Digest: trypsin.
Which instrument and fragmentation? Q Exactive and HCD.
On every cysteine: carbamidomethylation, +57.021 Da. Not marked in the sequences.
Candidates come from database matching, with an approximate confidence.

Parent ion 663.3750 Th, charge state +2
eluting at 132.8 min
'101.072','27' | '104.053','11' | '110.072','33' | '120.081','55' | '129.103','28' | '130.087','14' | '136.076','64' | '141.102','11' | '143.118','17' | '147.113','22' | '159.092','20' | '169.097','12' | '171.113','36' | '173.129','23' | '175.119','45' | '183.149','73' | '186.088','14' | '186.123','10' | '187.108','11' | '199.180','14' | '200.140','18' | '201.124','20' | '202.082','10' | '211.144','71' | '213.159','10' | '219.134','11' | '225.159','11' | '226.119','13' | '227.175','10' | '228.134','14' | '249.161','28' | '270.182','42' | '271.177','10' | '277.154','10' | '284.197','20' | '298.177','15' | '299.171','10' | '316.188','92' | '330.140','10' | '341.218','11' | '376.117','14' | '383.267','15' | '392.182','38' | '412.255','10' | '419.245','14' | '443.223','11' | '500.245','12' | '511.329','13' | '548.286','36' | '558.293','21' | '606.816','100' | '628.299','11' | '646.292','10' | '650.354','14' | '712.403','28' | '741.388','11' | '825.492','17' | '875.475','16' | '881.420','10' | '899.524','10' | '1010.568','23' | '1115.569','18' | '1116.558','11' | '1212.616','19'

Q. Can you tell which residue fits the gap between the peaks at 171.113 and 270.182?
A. The distance between the peaks is 99.069, which fits the residue mass of valine (V), 99.068.

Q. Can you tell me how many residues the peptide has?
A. 15 residues.

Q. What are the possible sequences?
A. VAVLGASGGIGQPLS
Estimated confidence: secure, 99%

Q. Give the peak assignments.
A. imm. Q at 101.072; a(2) at 143.118; b(2) at 171.113; y(2)-H2O at 201.124; SGG internal at 202.082; y(2) at 219.134; GGI internal at 228.134; b(3) at 270.182; AVL internal at 284.197; y(3)-H2O at 298.177; IGQ internal at 299.171; y(3) at 316.188; AVLG internal at 341.218; b(4) at 383.267; b(6) at 511.329; b(9) at 712.403; b(10) at 825.492; b(12) at 1010.568

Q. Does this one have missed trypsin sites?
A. There are none.